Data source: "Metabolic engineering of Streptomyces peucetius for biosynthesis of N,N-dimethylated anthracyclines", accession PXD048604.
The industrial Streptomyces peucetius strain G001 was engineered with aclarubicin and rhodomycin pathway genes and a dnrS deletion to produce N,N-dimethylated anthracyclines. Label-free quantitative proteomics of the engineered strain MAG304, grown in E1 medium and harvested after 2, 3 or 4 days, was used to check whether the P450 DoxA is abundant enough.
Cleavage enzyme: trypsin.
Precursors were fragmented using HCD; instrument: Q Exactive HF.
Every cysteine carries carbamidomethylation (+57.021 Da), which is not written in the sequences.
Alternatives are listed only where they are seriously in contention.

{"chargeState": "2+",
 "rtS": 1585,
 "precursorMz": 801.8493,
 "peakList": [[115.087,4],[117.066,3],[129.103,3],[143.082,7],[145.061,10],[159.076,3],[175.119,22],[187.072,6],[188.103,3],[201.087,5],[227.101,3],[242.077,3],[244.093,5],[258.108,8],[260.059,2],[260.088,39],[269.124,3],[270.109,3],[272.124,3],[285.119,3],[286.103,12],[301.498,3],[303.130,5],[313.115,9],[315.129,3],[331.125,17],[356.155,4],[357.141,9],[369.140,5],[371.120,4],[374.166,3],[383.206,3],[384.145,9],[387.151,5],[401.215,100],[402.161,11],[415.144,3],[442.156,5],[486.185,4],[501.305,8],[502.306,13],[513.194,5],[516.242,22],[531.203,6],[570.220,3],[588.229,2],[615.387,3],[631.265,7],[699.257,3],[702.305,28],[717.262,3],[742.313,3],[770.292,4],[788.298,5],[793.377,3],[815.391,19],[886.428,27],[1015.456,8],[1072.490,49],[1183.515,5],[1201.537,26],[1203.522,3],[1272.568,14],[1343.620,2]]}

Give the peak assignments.
401.215	y3
1072.490	y10
260.088	b3
702.305	y6
886.428	y8
1201.537	y11
175.119	y1
516.242	y4
815.391	y7
331.125	b4
1272.568	y12
402.161	b5
145.061	b2
313.115	b4-H2O
1015.456	y9
258.108	int DAA
143.082	int AA
631.265	y5
187.072	int DA
531.203	b6
244.093	int GDA
201.087	int AE
513.194	b6-H2O
303.130	a4
1183.515	y11-H2O
788.298	b9
387.151	int DAAE
770.292	b9-H2O
115.087	int AA-CO
374.166	a5
570.220	b7-H2O
159.076	int DA-CO
717.262	b8
383.206	y3-H2O
242.077	b3-H2O
272.124	int AAE
315.129	int GDAA
117.066	a2
699.257	b8-H2O
227.101	int PE
1343.620	y13
588.229	b7

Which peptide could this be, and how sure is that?
SGDAAEGEAIADDPER
Match probability: 99%

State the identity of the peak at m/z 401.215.
Assignment for m/z 401.215: y3, i.e. the last 3 residues (PER), charge 1+.

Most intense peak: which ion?
The peak at m/z 401.215 is y3: the last 3 residues (PER), charge 1+.

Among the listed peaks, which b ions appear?
b2, b3, b4, b5, b6, b7, b8 and b9.

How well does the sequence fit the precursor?
The expected m/z is 801.8475, making the error +2.2 ppm.